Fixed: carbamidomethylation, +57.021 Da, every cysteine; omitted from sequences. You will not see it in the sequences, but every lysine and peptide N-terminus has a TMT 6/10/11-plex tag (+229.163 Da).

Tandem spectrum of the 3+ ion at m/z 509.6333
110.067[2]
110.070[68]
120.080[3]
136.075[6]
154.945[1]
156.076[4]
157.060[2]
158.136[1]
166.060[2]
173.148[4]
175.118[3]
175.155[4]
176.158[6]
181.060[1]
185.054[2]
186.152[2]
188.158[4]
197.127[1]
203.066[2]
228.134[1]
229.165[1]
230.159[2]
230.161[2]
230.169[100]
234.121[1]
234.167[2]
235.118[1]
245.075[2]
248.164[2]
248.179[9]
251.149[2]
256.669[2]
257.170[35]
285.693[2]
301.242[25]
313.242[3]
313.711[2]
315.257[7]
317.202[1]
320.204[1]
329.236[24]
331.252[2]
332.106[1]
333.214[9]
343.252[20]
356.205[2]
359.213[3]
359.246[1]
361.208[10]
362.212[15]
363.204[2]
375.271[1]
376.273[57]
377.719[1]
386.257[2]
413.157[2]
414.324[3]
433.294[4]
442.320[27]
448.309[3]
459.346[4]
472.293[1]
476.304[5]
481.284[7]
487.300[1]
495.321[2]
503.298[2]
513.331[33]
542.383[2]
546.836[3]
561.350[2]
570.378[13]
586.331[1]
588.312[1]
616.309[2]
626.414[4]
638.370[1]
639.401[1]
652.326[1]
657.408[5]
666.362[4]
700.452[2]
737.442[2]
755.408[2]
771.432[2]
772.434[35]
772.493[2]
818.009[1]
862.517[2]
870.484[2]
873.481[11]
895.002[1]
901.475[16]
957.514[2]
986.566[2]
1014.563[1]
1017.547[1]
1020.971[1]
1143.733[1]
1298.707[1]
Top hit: LVQSDELHK, 99%
Modified residues: only the fixed ones
Formula: C62[13C]8H117N15[15N]2O20
Intensity explained: 67%
Order not shown by the fragments: none
Fragment ions:
m/z 230.17: intact tag
m/z 110.07: immonium H
m/z 376.27: y1
m/z 772.43: b5
m/z 257.17: y2^2+
m/z 513.33: y2
m/z 442.32: b2
m/z 343.25: b1
m/z 901.48: b6
m/z 570.38: b3
m/z 873.48: a6
m/z 315.26: a1
m/z 657.41: b4
m/z 626.41: y3
m/z 414.32: a2
m/z 755.41: b5-NH3
m/z 185.05: internal SD-H2O
m/z 313.71: y3^2+
m/z 957.51: y6
m/z 495.32: y2-H2O
m/z 203.07: internal SD
m/z 251.15: internal LH
m/z 986.57: a7
m/z 245.08: internal DE
m/z 737.44: y4-H2O
m/z 542.38: a3
m/z 870.48: y5
m/z 228.13: internal VQ
m/z 1014.56: b7
m/z 639.40: b4-H2O
m/z 359.25: y1-NH3
m/z 332.11: internal SDE

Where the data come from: Proteolysis was carried out with trypsin. The peptide ions were fragmented by HCD.